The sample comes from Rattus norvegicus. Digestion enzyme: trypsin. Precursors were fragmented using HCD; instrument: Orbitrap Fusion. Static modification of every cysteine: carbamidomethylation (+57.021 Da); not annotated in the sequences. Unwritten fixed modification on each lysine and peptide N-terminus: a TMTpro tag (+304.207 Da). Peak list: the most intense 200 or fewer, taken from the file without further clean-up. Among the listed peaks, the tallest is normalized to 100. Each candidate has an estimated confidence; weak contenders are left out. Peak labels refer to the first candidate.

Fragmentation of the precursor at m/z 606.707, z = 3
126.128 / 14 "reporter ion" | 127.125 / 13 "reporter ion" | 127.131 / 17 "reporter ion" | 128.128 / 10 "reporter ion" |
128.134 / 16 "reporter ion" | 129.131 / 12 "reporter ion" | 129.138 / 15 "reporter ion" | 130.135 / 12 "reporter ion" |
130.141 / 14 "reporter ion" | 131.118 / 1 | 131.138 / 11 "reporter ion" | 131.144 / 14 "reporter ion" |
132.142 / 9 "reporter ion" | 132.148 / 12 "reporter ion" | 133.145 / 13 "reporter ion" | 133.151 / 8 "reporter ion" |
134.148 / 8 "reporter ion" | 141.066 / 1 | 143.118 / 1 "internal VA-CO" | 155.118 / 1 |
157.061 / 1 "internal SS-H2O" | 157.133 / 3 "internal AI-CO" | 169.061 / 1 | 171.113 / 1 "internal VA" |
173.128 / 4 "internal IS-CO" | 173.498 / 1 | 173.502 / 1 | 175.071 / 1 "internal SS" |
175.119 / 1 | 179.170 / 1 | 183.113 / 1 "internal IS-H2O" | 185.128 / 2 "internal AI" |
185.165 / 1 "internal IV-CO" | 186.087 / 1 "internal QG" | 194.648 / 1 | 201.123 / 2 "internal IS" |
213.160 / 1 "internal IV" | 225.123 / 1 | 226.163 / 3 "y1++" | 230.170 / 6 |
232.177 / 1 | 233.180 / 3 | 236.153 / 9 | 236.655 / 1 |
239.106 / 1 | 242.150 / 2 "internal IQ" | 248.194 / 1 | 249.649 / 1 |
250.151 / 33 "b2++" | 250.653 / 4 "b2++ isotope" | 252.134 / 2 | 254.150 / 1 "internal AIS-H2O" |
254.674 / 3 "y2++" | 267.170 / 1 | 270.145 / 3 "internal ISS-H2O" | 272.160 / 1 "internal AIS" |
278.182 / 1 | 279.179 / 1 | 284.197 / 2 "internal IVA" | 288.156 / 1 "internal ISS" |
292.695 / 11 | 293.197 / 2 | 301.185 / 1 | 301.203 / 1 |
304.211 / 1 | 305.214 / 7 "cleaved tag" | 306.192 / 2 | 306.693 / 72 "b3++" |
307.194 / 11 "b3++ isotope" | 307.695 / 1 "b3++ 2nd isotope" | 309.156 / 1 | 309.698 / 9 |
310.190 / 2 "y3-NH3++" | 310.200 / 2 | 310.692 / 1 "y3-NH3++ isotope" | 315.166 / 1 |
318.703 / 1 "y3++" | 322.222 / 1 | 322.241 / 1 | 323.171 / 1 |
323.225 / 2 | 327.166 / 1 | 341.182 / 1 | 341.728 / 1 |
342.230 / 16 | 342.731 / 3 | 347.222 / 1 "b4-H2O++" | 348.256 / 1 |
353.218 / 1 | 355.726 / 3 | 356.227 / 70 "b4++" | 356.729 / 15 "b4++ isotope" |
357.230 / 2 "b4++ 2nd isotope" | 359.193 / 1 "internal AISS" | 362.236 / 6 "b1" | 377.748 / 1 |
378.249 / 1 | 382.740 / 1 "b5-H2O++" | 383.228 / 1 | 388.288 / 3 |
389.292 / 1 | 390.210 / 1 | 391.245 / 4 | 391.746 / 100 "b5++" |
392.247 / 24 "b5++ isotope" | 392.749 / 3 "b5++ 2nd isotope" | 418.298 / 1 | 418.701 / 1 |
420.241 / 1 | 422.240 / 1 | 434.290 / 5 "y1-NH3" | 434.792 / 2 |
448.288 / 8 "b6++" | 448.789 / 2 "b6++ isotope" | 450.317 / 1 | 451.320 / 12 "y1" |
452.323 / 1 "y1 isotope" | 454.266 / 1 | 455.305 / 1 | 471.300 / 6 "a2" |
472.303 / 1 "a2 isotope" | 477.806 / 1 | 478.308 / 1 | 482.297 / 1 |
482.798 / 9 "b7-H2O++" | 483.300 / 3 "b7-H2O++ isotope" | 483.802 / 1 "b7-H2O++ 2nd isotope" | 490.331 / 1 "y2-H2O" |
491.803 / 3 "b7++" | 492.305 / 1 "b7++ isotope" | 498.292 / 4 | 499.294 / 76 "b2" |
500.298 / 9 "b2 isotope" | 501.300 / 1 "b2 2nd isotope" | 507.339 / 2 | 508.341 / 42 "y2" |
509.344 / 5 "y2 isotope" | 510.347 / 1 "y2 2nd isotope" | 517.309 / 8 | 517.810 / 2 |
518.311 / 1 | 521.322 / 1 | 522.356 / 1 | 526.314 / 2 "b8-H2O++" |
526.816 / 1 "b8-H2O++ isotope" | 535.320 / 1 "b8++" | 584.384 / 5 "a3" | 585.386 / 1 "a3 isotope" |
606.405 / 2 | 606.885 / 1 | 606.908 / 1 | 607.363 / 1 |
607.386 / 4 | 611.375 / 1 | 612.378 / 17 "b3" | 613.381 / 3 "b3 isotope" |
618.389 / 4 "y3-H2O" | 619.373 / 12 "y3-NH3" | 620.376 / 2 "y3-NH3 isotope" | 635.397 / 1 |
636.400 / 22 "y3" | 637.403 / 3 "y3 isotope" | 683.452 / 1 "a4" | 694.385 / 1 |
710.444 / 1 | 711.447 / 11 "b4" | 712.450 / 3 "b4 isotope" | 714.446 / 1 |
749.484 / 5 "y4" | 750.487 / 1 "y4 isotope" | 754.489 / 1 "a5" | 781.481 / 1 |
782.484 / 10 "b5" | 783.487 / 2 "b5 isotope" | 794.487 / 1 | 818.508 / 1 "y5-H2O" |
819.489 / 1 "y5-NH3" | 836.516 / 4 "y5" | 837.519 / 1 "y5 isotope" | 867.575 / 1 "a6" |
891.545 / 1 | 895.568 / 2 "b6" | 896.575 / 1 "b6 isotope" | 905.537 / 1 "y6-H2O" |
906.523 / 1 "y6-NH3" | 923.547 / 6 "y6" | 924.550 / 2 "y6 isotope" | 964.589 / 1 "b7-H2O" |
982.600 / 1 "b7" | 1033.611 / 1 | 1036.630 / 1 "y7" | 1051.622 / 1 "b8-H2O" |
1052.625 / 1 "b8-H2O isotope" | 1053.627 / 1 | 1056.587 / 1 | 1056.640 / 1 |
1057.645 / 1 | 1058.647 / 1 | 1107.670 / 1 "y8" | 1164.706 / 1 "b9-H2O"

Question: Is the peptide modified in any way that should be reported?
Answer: Negative.

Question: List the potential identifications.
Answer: GHIVAISSIQGK
Chance of being right: 99%
Competing matches: none in contention

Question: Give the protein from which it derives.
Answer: Dehydrogenase/reductase SDR family member 7B (Dhrs7b, Q5RJY4), residues 187 to 198.

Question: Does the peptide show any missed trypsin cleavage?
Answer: None.

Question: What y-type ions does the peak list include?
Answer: y1, y2, y3, y4, y5, y6, y7 and y8.